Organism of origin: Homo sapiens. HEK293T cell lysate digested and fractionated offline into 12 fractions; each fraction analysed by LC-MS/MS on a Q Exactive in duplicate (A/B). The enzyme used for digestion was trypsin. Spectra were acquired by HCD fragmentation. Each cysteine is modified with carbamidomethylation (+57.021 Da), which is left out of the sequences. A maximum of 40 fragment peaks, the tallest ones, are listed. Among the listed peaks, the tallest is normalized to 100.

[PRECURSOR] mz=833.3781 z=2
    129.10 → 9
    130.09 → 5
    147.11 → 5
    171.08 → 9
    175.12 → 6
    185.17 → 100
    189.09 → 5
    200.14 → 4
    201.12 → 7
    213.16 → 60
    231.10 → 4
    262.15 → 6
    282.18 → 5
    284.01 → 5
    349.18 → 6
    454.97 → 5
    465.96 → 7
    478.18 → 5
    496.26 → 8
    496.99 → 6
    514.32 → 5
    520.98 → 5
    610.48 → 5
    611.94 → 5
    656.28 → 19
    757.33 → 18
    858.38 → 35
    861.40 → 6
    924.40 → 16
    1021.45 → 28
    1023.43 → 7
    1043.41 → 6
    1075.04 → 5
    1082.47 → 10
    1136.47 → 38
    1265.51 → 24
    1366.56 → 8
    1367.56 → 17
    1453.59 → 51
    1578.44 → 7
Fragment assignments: 171.08 (ST-18 internal); 175.12 (y1); 185.17 (a2); 189.09 (ST internal); 201.12 (LS internal); 213.16 (b2); 231.10 (TE internal); 262.15 (y2); 282.18 (b3-18); 349.18 (y3); 496.26 (y4); 656.28 (y5); 757.33 (y6); 858.38 (y7); 1021.45 (y8); 1136.47 (y9); 1265.51 (y10); 1366.56 (y11); 1453.59 (y12)
Proposed sequence: VLSTEDYTTCFSSR
ID confidence: 0.99
Other contenders: none found
Molecular formula: C70H108N18O27S; Precursor error: +3.9 ppm; Protein: E3 ubiquitin-protein ligase TTC3 (TTC3, P53804); Protein positions: 850-863; Stretches of unproven order: V1-L2